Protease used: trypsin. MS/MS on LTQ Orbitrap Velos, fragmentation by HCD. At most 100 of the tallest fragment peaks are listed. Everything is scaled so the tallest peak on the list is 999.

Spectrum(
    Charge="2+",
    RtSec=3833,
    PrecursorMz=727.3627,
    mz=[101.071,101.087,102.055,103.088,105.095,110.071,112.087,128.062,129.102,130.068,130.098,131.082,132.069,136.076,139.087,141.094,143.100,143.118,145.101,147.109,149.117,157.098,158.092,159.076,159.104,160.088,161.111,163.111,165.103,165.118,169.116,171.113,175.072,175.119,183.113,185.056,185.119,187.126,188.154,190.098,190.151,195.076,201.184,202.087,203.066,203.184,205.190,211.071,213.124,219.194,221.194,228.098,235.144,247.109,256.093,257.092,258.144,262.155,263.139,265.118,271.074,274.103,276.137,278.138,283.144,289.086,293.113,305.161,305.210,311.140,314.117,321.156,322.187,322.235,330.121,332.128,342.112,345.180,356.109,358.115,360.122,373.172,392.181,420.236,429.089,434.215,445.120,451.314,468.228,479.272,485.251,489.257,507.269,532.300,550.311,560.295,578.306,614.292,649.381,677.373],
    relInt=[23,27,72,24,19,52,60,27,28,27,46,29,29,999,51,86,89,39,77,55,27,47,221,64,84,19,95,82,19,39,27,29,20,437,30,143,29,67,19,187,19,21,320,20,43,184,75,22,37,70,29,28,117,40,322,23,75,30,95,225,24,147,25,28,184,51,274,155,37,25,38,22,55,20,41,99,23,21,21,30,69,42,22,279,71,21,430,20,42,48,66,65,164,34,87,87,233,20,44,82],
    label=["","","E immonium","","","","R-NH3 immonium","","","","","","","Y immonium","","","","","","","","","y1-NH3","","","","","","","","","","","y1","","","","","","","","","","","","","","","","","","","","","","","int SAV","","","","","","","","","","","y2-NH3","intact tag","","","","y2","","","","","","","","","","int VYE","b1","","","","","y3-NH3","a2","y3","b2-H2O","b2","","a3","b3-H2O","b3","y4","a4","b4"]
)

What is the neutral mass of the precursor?
1452.711 Da, calculated as (m/z − 1.00728) × 2.

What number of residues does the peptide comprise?
The peptide has 9 residues.

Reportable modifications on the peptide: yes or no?
Yes. What should be reported: an iTRAQ 8-plex tag on the N-terminus.

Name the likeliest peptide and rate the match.
(itraq8)-DSAVYEYFR (confidence 0.99)

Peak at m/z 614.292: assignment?
The ion y4 accounts for m/z 614.292: the last 4 residues (EYFR), charge 1+.

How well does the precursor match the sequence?
Compared with the calculated m/z (727.3669), the error amounts to -5.7 ppm.